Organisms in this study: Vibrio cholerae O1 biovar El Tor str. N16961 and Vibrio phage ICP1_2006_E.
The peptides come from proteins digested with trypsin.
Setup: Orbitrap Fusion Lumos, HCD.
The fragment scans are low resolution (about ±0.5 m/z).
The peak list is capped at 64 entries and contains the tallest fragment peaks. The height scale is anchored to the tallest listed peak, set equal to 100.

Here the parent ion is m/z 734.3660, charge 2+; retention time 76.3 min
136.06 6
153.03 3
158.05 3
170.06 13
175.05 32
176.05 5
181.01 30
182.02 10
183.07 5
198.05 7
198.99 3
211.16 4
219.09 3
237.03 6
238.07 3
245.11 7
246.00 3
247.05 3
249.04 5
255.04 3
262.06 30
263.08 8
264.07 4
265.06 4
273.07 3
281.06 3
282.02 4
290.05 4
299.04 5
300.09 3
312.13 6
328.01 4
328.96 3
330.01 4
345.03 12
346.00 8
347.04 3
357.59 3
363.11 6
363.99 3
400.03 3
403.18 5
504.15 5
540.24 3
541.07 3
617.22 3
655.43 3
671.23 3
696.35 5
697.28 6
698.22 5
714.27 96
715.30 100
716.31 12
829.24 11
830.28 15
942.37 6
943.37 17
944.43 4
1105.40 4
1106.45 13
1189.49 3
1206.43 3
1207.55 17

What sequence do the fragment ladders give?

The neutral mass of the precursor (m/z 734.3660, 2+) is 1466.717 Da.

y series from the C-terminal end, starting value H2O + H+ (19.018):
y1 175.05: +156.03 = R
y2 290.05: +115.00 = D
y3 403.18: +113.13 = L/I
y4 504.15: +100.97 = T
y5 617.22: +113.07 = L/I
y6 714.27: +97.05 = P
y7 829.24: +114.97 = D
y8 942.37: +113.13 = L/I
y9 1105.40: +163.03 = Y
y10 1206.43: +101.03 = T
Gap from the last y ion to MH+: 261.29 = a gap that fits C(+57.02) + T, or F + N, or M(+15.99) + N (order open)

The b series goes from the N-terminus, and its starting value is a proton (1.007):
b2 262.06: +261.05 = a gap that fits C(+57.02) + T, or F + N, or M(+15.99) + N (order open)
b3 363.11: +101.05 = T

What the steps support is <gap 261.05>TYLDPLTLDR; they leave the rest open. L stands for leucine or isoleucine, which have the same mass.

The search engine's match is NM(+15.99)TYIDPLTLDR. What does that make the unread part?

The gap of 261.05 is NM(+15.99), calculated 261.078.
Peptide mass: 1466.708 Da (calculated).

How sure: confident, 99%
What each peak is: y6 = 714.27 | y1 = 175.05 | b2 = 262.06 | b3-H2O = 345.03 | y7 = 829.24 | b2-NH3 = 245.11 | y8 = 942.37 | immonium Y = 136.06 | b3 = 363.11 | y6-NH3 = 697.28 | y6-H2O = 696.35 | y3 = 403.18 | y4 = 504.15 | y9 = 1105.40 | y2 = 290.05 | y2-NH3 = 273.07 | y1-NH3 = 158.05 | y10-NH3 = 1189.49 | y10 = 1206.43 | y5 = 617.22